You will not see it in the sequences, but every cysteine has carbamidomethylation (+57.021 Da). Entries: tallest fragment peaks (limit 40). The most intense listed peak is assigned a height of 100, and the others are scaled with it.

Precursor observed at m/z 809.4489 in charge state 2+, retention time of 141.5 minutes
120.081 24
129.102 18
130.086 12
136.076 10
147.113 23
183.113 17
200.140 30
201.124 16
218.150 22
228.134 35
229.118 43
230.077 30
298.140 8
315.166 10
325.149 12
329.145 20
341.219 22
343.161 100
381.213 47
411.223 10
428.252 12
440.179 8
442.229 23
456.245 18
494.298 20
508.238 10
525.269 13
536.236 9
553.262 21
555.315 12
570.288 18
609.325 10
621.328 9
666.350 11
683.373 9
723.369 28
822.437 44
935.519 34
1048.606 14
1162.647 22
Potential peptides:
1. IDNLNLIVNDIYAK, probability 99%
Modifications: none
Precursor error: +3.6 ppm
Share of listed intensity explained: 86%
Bond coverage: 12 of 13
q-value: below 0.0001
Species: Caenorhabditis elegans
Neutral mass: 1616.883 Da
Fragment ions:
ion	m/z
b3	343.161
y3	381.213
y7	822.437
b2	229.118
internal NL	228.134
y8	935.519
y2-18	200.140
internal DN	230.077
y6	723.369
y1	147.113
internal IVND	442.229
internal LNL	341.219
y2	218.150
y10	1162.647
b5-17	553.262
internal VND	329.145
y4	494.298
b5	570.288
b4	456.245
y1-18	129.102
a2	201.124
y9	1048.606
b3-18	325.149
a4	428.252
y1-17	130.086
b6-17	666.350
a3	315.166
Y immonium	136.076
y5	609.325
b6	683.373

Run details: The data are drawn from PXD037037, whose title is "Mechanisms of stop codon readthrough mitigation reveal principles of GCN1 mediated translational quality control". Organisms in this study: Caenorhabditis elegans and Homo sapiens. Digestion enzyme: trypsin. Mass spectrometer Q Exactive HF, fragmentation HCD.